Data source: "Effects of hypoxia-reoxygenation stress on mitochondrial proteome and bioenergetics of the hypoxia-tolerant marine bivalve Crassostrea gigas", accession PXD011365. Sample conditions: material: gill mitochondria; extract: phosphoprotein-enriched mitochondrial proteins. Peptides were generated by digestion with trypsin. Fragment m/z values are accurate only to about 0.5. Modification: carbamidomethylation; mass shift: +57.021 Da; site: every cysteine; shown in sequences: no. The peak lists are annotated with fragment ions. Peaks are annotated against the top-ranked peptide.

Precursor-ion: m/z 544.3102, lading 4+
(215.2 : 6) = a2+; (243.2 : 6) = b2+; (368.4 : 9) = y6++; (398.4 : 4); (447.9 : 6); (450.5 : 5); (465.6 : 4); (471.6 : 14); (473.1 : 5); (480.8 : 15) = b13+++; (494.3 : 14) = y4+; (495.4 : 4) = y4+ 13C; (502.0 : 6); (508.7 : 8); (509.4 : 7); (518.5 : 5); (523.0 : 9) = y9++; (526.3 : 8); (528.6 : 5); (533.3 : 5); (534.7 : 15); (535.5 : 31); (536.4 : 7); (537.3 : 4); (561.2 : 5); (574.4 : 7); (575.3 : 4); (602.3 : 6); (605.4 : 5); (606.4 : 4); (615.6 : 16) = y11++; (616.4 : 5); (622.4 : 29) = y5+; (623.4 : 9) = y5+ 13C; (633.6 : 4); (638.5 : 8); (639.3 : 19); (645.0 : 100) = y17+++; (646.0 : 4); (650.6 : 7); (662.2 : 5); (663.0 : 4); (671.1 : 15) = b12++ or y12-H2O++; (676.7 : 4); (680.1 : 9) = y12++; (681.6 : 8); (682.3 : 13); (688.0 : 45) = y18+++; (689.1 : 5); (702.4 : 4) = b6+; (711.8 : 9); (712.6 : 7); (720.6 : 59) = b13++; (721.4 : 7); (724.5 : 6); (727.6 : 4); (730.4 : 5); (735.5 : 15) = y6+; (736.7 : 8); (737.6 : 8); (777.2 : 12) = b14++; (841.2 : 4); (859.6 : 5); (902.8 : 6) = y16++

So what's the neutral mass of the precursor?
2173.212 Da, i.e. (m/z − 1.00728) × 4.

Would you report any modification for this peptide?
Nope.

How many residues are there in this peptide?
It contains 19 residues.

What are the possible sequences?
LEKPFSNEGKPLVIQFTVK
P(correct): 99%

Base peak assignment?
You are looking at y17+++ at m/z 645.0, which corresponds to the last 17 residues (KPFSNEGKPLVIQFTVK), charge 3+.